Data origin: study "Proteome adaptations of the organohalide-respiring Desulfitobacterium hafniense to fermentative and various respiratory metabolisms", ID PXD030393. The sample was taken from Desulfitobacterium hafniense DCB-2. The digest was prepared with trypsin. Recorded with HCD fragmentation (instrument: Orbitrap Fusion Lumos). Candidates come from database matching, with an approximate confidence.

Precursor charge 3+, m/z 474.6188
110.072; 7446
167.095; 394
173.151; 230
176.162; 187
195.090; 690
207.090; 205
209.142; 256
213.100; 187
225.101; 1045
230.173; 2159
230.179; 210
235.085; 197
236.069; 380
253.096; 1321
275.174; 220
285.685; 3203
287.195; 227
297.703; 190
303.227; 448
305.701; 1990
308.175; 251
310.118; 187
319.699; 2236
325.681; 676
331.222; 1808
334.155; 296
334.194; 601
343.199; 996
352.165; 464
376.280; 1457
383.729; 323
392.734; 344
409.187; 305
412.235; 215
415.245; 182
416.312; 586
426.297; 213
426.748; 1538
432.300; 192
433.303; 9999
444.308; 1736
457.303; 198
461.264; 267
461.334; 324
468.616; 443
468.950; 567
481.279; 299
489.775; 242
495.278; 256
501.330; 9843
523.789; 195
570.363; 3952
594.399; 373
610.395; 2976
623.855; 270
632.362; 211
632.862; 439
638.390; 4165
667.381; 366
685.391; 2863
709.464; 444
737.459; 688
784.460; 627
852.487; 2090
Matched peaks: {"376.280": "y1 +K[TMT6plex]", "433.303": "y2 +G", "570.363": "y3 +H", "285.685": "y3 2+", "685.391": "y4 +D", "343.199": "y4 2+", "784.460": "y5 +V", "392.734": "y5 2+", "461.264": "y6 2+ +H", "489.775": "y7 2+ +G", "331.222": "b1 +[TMT6plex]-T", "444.308": "b2 +I", "501.330": "b3 +G", "638.390": "b4 +H", "319.699": "b4 2+", "737.459": "b5 +V", "852.487": "b6 +D", "426.748": "b6 2+", "495.278": "b7 2+ +H", "523.789": "b8 2+ +G", "667.381": "y4-H2O", "334.194": "y4-H2O 2+", "383.729": "y5-H2O 2+", "426.297": "b2-H2O", "303.227": "a1", "416.312": "a2", "610.395": "a4", "709.464": "a5", "468.616": "prec-H2O 3+", "167.095": "internal GH-CO", "195.090": "internal GH", "225.101": "internal DH-CO", "253.096": "internal DH", "308.175": "internal IGH", "310.118": "internal DHG", "352.165": "internal HVD", "409.187": "internal GHVD", "110.072": "immonium H", "230.173": "tag ion", "468.950": "prec-H2O 3+ iso1"}
Hits: {"[TMT6plex]-TIGHVDHGK[TMT6plex]": "99%"}
PTMs: a TMT 6/10/11-plex tag on the N-terminus and a TMT 6/10/11-plex tag on K9
Molecular formula: C57[13C]8H106N16[15N]2O17
Calculated mass: 1420.8192 Da
Mass error: +10.8 ppm
Intensity explained: 90%
Protein: Elongation factor Tu (tuf, B8G1W4)
Species: Desulfitobacterium hafniense
Observed mass: 1420.835 Da
Specificity: one end was not made by the enzyme